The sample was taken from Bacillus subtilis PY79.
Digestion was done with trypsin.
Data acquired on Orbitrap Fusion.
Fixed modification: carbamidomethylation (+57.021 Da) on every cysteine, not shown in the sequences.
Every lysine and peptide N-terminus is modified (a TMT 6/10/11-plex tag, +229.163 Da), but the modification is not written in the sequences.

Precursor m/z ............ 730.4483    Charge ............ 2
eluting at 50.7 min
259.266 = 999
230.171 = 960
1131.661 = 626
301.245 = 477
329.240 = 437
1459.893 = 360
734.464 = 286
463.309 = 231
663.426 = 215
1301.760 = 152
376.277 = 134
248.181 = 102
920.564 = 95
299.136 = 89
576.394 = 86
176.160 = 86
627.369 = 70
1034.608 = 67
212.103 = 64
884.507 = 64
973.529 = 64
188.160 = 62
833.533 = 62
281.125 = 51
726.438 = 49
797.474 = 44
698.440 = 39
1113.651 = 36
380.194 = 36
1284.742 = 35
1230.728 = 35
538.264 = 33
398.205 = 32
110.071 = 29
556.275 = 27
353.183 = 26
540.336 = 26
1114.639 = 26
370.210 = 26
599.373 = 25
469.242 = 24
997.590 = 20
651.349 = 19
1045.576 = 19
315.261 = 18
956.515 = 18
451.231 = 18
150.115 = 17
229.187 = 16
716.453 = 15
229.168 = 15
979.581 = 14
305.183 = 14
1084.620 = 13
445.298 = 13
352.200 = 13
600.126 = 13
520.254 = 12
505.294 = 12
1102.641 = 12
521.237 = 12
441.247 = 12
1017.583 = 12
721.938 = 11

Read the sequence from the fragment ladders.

Taking the precursor at m/z 730.4483 with its charge of 2+, we get a neutral mass of 1458.882 Da.

The y series is read from the C-terminus and starts from water plus a proton (19.018):
y1 376.277: +357.259 = K(+229.16)
y2 463.309: +87.032 = S
y3 576.394: +113.085 = L/I
y4 663.426: +87.032 = S
y5 734.464: +71.038 = A
y6 833.533: +99.069 = V
y7 920.564: +87.031 = S
y8 1034.608: +114.044 = N
y9 1131.661: +97.053 = P
Between the last y ion and the whole peptide (MH+): 328.23 = V with the terminal +229.16

The b ions, taken from the N-terminus, build up from a proton (1.007):
b1 329.240: +328.233 = V with the terminal +229.16
b3 540.336: +211.096 = tentatively N + P, order unknown
b4 627.369: +87.033 = S
b5 726.438: +99.069 = V
b6 797.474: +71.036 = A
b7 884.507: +87.033 = S
b8 997.590: +113.083 = L/I
b9 1084.620: +87.030 = S
Spacing between the final b ion and MH+ minus water: 357.26 = K(+229.16)

Sequence matched: VPNSVASISK (theoretical mass 1458.881 Da). The steps do not tell L from I, so the letters chosen there are not shown by the ladders.

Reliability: 99%
Explained peaks: 230.171 -> whole tag, 1131.661 -> y9+, 301.245 -> a1+, 329.240 -> b1+, 1459.893 -> prec+, 734.464 -> y5+, 463.309 -> y2+, 663.426 -> y4+, 376.277 -> y1+, 920.564 -> y7+, 299.136 -> internal-PNS, 576.394 -> y3+, 627.369 -> b4+, 1034.608 -> y8+, 212.103 -> internal-PN, 884.507 -> b7+, 833.533 -> y6+, 281.125 -> internal-PNS-H2O, 726.438 -> b5+, 797.474 -> b6+, 698.440 -> a5+, 1113.651 -> y9-H2O+, 398.205 -> internal-PNSV, 556.275 -> internal-PNSVAS, 540.336 -> b3+, 1114.639 -> y9-NH3+, 599.373 -> a4+, 469.242 -> internal-PNSVA, 997.590 -> b8+, 716.453 -> y5-H2O+, 979.581 -> b8-H2O+, 1084.620 -> b9+, 445.298 -> y2-H2O+, 1017.583 -> y8-NH3+, 721.938 -> prec-NH3++